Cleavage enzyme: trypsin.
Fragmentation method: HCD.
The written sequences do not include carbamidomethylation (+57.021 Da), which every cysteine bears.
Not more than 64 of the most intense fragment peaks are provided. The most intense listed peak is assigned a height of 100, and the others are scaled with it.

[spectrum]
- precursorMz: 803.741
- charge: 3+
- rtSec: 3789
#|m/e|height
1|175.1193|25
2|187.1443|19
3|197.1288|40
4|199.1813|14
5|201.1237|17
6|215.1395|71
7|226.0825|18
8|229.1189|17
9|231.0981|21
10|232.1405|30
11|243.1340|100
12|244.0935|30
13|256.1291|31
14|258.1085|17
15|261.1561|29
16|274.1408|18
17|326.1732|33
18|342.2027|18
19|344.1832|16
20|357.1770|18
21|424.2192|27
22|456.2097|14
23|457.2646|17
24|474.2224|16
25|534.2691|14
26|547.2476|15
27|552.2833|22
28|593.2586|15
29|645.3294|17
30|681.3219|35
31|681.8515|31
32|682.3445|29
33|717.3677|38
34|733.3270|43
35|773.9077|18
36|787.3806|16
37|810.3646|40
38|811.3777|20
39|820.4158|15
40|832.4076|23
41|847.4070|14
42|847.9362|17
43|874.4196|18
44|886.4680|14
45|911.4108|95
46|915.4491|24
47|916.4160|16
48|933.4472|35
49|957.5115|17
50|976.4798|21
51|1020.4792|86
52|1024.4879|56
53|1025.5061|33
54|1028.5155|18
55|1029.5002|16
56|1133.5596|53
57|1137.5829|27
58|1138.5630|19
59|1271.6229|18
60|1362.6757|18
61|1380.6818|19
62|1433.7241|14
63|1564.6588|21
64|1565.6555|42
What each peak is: y1 = 175.1193 | y6 = 645.3294 | y8 = 886.4680 | y9 = 957.5115 | y13 = 1362.6757 | y13++ = 681.8515 | y14 = 1433.7241 | y14++ = 717.3677 | y15++ = 773.9077 | y18++ = 976.4798 | b2 = 215.1395 | b3 = 344.1832 | b4 = 457.2646 | b2-H2O = 197.1288 | b3-H2O = 326.1732 | b9-H2O = 1028.5155 | a2 = 187.1443
Sequence: LTELEEFIAGPNHAQIGQIGDR selected as M+1 (prob. 35%)
Neutral mass: 2408.201 Da (M+1 peak)
Apparently also in the isolation window: LEITSNEQLNELLTEEQYNK (3+, m/z 803.40): b2 = 243.1340 | y2 = 261.1561 | y3 = 424.2192 | y5 = 681.3219 | b7 = 787.3806 | y6 = 810.3646 | y7 = 911.4108 | y8 = 1024.4879 | y9 = 1137.5829